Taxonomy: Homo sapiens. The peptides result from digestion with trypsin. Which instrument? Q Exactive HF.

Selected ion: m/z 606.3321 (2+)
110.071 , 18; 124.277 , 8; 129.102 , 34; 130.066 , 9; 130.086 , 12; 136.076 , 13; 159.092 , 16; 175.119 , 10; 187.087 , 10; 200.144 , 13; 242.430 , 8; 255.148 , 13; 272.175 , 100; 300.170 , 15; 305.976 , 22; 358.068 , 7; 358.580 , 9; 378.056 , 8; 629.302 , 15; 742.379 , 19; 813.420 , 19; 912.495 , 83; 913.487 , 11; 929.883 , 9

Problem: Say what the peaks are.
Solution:
175.119 y1 +R
629.302 y5
742.379 y6 +L
813.420 y7 +A
912.495 y8 +V
300.170 b2 +WI
272.175 a2
110.071 imm(H)
159.092 imm(W)

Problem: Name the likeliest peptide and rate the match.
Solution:
1) WIVALTHSER (high, 99%)